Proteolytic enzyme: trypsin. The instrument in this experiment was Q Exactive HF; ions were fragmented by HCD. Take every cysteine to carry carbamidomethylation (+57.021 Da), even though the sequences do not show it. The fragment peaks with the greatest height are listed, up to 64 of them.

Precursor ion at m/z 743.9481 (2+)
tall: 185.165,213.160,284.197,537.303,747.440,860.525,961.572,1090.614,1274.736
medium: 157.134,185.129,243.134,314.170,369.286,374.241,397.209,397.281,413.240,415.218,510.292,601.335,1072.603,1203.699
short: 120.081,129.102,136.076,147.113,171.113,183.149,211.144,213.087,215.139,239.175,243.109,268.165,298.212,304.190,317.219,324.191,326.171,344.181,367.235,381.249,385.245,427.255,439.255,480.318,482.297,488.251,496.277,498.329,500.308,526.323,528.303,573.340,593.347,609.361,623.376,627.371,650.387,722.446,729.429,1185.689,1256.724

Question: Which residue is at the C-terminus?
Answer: Lysine [K].

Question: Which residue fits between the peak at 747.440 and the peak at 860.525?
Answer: The two peaks differ by 113.085; this matches leucine or isoleucine (L/I), residue mass 113.084.

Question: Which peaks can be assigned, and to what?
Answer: {"147.11": "y1 +K", "317.22": "y3 +GL", "374.24": "y4 +G", "537.30": "y5 +Y", "650.39": "y6 +I", "747.44": "y7 +P", "860.53": "y8 +L", "961.57": "y9 +T", "1090.61": "y10 +E", "1203.70": "y11 +L", "1274.74": "y12 +A", "213.16": "b2 +LV", "284.20": "b3 +A", "397.28": "b4 +L", "526.32": "b5 +E", "627.37": "b6 +T", "129.10": "y1-H2O", "1072.60": "y10-H2O", "1185.69": "y11-H2O", "593.35": "y11-H2O++", "1256.72": "y12-H2O", "609.36": "b6-H2O", "722.45": "b7-H2O", "185.17": "a2", "369.29": "a4", "498.33": "a5", "157.13": "internal AL-CO", "171.11": "internal VA", "183.15": "internal LP-CO", "185.13": "internal AL", "211.14": "internal LP", "215.14": "internal TL", "243.13": "internal LE", "314.17": "internal ALE", "326.17": "internal LET-H2O", "344.18": "internal LET", "413.24": "internal VALE", "415.22": "internal ALET", "488.25": "internal PIYGG", "601.34": "internal PIYGGL", "136.08": "imm(Y)"}

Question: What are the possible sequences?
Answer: LVALETLPIYGGLK (0.99)

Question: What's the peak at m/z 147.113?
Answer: m/z 147.113 corresponds to y1, i.e. the last residue (K), charge 1+.

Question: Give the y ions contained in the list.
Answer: y1, y3, y4, y5, y6, y7, y8, y9, y10, y11 and y12.

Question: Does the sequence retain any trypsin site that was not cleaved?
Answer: No missed cleavages.